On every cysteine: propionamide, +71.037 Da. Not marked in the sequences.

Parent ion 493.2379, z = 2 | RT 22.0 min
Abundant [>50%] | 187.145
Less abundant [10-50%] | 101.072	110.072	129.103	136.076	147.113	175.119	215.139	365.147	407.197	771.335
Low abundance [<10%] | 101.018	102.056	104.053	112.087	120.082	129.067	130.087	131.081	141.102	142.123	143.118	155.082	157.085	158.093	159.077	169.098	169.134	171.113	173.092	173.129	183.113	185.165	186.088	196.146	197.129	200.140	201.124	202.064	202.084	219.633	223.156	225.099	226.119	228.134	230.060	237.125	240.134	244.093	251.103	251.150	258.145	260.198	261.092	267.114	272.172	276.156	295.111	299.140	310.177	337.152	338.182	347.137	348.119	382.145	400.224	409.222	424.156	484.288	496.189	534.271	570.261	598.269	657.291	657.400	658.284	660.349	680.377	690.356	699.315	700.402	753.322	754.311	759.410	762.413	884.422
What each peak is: 147.11 -> y1 +K, 276.16 -> y2 +E, 407.20 -> y3 +M, 570.26 -> y4 +Y, 657.29 -> y5 +S, 771.34 -> y6 +N, 884.42 -> y7 +L, 215.14 -> b2 +TL, 129.10 -> y1-H2O, 130.09 -> y1-NH3, 258.15 -> y2-H2O, 753.32 -> y6-H2O, 754.31 -> y6-NH3, 197.13 -> b2-H2O, 187.15 -> a2, 200.14 -> int(LN-CO), 202.08 -> int(NS), 228.13 -> int(LN), 251.10 -> int(SY), 261.09 -> int(ME), 295.11 -> int(YM), 347.14 -> int(NSY-H2O), 365.15 -> int(NSY), 382.15 -> int(SYM), 424.16 -> int(YME), 496.19 -> int(NSYM), 102.06 -> Imm-E, 104.05 -> Imm-M, 136.08 -> Imm-Y
Proposed peptides:
  TLNSYMEK (prob. 0.99)
Molecular formula: C42H68N10O15S
Calculated mass: 984.4586 Da
Intensity explained: 66%
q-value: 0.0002
Order taken from the database: none

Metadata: The proteins underwent trypsin digestion. The measurements were made on Q Exactive.